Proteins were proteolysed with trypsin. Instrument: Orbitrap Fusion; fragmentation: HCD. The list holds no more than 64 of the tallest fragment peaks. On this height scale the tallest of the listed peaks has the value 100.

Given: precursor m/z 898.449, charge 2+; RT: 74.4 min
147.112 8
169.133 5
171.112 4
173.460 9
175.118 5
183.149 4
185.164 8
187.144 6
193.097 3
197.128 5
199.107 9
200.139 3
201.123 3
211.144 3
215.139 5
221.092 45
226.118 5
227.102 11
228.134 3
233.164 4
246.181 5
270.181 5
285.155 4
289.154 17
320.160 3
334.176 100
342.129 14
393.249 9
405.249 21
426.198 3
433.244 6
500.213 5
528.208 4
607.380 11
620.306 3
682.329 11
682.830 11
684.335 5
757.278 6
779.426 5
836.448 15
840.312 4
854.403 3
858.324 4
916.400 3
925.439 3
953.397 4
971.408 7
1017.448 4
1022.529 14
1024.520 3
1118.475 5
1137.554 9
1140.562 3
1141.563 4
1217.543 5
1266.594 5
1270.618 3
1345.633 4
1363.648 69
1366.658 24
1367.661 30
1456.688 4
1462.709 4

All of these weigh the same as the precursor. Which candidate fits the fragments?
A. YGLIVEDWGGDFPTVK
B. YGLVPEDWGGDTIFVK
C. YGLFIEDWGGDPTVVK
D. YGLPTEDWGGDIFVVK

YGLVPEDWGGDTIFVK, labeled B. Compare the matched b and y ions: 5 for A, 15 for B, 5 for C and 5 for D.

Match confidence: 0.99
What each peak is:
147.112,y1
246.181,y2
393.249,y3
607.380,y5
779.426,y7
836.448,y8
1022.529,y9
1137.554,y10
1266.594,y11
1363.648,y12
682.329,y12 2+
1462.709,y13
221.092,b2
334.176,b3
433.244,b4
1345.633,y12-H2O
193.097,a2
405.249,a4
169.133,int VP-CO
171.112,int GL
187.144,int TI-CO
197.128,int VP
199.107,int PE-CO
215.139,int TI
227.102,int PE
270.181,int GLV
342.129,int PED
528.208,int PEDW
682.830,y12 2+ isotope